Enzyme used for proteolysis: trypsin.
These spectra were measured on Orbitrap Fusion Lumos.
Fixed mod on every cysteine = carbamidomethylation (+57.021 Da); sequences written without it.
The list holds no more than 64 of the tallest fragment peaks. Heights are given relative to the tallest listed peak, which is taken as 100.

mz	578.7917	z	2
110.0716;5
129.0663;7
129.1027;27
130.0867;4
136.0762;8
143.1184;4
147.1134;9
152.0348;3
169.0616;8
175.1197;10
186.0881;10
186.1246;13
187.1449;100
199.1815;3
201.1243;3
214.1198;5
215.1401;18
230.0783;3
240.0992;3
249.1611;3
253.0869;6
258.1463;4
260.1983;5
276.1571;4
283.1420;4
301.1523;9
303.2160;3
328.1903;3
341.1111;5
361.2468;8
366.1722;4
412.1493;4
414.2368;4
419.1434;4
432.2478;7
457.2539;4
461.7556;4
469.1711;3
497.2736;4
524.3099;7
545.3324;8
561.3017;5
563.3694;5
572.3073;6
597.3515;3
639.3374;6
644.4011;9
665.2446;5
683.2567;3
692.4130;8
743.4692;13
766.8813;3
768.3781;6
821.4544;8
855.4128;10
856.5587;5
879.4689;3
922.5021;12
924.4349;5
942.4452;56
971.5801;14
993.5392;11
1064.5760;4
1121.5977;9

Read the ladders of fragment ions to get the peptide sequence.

Precursor at m/z 578.7917 and 2+, hence neutral mass 1155.569 Da.

The y ladder begins at 19.018 (water plus a proton) and is read from the C-terminus:
y1 147.1134: +128.0956 = K
y2 260.1983: +113.0849 = L/I
y3 361.2468: +101.0485 = T
y4 524.3099: +163.0631 = Y
y5 639.3374: +115.0275 = D
y6 768.3781: +129.0407 = E
y7 855.4128: +87.0347 = S
y8 942.4452: +87.0324 = S
Step from the final y ion to the whole peptide (MH+): 214.13 = a gap consistent with L/I + T

From these steps alone: <214.13>SSEDYTLK. Any L could be I.

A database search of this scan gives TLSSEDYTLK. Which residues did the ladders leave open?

214.13: TL, 214.132 by calculation
Its calculated mass is 1155.566 Da, and the precursor gives 1155.569.

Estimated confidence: 0.99
Explained peaks: 129.1027 (y1-H2O), 130.0867 (y1-NH3), 136.0762 (immonium Y), 147.1134 (y1), 187.1449 (a2), 201.1243 (int LS), 215.1401 (b2), 260.1983 (y2), 361.2468 (y3), 419.1434 (int SSED), 524.3099 (y4), 639.3374 (y5), 768.3781 (y6), 855.4128 (y7), 924.4349 (y8-H2O), 942.4452 (y8)